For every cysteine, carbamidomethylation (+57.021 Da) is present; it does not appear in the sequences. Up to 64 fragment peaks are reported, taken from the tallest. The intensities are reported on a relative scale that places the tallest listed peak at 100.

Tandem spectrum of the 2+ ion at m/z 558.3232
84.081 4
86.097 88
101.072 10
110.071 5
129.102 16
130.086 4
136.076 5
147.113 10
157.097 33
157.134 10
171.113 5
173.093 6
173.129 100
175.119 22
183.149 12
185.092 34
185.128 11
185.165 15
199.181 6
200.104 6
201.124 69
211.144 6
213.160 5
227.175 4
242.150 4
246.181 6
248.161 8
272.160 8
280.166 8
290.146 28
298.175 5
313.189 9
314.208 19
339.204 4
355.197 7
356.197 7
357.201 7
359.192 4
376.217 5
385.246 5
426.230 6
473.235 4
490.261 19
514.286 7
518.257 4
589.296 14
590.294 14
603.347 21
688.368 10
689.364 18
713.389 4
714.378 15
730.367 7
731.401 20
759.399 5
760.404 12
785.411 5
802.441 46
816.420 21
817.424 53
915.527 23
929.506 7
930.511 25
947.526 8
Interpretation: SLLAQLNQTK 99%
Mods: none; Formula: C48H86N14O16; Theoretical neutral mass: 1114.6346 Da; Explained intensity: 56%; Cleavages seen: 8 of 9; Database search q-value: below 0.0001; Source protein: Leucine-binding protein domain-containing protein (FRAAL3824, Q0RJ46); Neutral mass: 1114.632 Da; Order taken from the database: S1-L2
Ion assignments:
immonium K-NH3: 84.081
immonium L/I: 86.097
immonium Q: 101.072
y(1)-H2O: 129.102
y(1)-NH3: 130.086
y(1): 147.113
internal LA-CO: 157.134
a(2): 173.129
internal LA: 185.128
internal LL-CO: 199.181
internal AQ: 200.104
b(2): 201.124
internal LL: 227.175
internal QL: 242.150
y(2): 248.161
internal LAQ: 313.189
b(3): 314.208
y(6)-H2O^2+: 357.201
y(3)-NH3: 359.192
y(3): 376.217
b(4): 385.246
y(4)-NH3: 473.235
y(4): 490.261
y(5): 603.347
y(6)-H2O: 713.389
y(6)-NH3: 714.378
y(6): 731.401
y(7)-NH3: 785.411
y(7): 802.441
y(8): 915.527
Apparently also in the isolation window: SPLGAVALDDR [z=2] - y(1) 175.119, b(2) 185.092, y(2) 290.146, b(3) 298.175, b(4) 355.197, y(4) 518.257, y(5) 589.296, y(6) 688.368, y(7) 759.399, y(8) 816.420, y(9) 929.506

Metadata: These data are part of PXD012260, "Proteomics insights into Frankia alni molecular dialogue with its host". The origin of the sample is Frankia alni ACN14a. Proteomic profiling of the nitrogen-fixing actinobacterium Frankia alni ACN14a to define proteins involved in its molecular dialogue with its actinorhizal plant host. Experimental condition: strain: ACN14a. The peptides result from digestion with trypsin. Analysis was carried out on Q Exactive.